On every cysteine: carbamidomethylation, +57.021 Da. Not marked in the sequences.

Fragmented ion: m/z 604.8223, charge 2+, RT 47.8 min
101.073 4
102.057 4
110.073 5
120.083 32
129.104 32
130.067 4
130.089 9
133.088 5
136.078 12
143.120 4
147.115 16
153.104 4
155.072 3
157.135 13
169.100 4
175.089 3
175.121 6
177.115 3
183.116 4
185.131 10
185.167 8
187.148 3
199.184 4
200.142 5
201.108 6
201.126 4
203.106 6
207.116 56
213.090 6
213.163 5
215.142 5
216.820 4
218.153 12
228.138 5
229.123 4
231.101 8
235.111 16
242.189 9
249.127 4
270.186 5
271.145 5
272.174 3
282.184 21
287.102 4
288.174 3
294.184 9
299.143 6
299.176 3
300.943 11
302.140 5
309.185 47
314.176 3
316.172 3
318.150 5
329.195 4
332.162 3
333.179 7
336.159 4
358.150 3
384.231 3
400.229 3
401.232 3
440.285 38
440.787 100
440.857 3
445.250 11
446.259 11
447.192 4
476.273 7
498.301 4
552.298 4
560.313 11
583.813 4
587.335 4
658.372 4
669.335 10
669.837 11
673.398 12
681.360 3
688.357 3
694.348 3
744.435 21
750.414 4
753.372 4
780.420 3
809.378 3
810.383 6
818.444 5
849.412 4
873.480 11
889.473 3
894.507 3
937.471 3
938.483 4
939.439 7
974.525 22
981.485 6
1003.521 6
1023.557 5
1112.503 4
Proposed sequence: SFTEALNLDAK 0.99
Formula: C53H85N13O19
Error: +17.8 ppm
Share of listed intensity explained: 34%
Bonds covered: 8 of 10
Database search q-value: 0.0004
From protein: EAL domain-containing protein (RAK27_11105, A0AAW9KAH5)
Protein's organism: Carnobacterium maltaromaticum
Precursor neutral mass: 1207.630 Da
Order not shown by the fragments: S1-F2, N7-L8
Assigned peaks: imm E at 102.057 | imm F at 120.083 | y1-18 at 129.104 | y1-17 at 130.089 | y1 at 147.115 | y2-18 at 200.142 | y2-17 at 201.126 | a2 at 207.116 | y2 at 218.153 | b2 at 235.111 | int. ALN at 299.176 | int. TEA at 302.140 | int. EAL at 314.176 | b3-18 at 318.150 | y3 at 333.179 | b3 at 336.159 | b4-18 at 447.192 | y10-18^2 at 552.298 | y5 at 560.313 | y6 at 673.398 | y7 at 744.435 | y8 at 873.480 | y9 at 974.525

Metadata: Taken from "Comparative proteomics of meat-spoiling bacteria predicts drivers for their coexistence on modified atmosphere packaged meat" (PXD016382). Proteins were digested with trypsin. How were the spectra acquired? On Q Exactive HF-X, using HCD.